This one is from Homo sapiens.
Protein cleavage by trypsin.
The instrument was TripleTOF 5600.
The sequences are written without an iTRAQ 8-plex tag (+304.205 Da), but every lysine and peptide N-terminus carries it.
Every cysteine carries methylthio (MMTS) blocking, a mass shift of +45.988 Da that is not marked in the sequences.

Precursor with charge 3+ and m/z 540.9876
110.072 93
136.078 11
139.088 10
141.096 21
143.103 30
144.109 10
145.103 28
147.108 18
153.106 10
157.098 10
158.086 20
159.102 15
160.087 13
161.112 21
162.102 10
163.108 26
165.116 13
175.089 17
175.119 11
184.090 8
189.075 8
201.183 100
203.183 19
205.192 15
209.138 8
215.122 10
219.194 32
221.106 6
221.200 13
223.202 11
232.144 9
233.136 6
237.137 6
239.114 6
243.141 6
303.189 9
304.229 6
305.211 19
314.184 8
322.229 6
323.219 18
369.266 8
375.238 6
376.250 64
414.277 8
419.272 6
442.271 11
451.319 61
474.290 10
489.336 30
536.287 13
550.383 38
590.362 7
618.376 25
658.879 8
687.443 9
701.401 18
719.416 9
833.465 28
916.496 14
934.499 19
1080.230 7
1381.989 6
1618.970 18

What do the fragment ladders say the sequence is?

In neutral form, the 3+ precursor at m/z 540.9876 has a mass of 1619.941 Da.

y ladder from the C-terminus, baseline water + proton = 19.018:
y1 451.319: +432.301 = K(+304.21)
y2 550.383: +99.064 = V
y3 687.443: +137.060 = H
From the final y ion to the full peptide (MH+): 933.51 = residues left unassigned

Here is the b series, read from the N-terminus and starting from a proton (1.007):
b1 376.250: +375.243 = A with the terminal +304.21
b2 489.336: +113.086 = L/I
b3 618.376: +129.040 = E
b4 719.416: +101.040 = T
b5 833.465: +114.049 = N
b6 934.499: +101.034 = T
Subtracting water and the last b ion from MH+: 668.44 = residues left unassigned

The spectrum is assigned to ALETNTHVK, calculated mass 1619.946 Da. Caveat: nothing in these steps tells L from I.

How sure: 99%
Labelled peaks: 110.07 -> immonium H, 305.21 -> tag ion, 376.25 -> b1, 451.32 -> y1, 489.34 -> b2, 536.29 -> b7(2+), 550.38 -> y2, 618.38 -> b3, 687.44 -> y3, 701.40 -> b4-H2O, 719.42 -> b4, 833.47 -> b5, 916.50 -> b6-H2O, 934.50 -> b6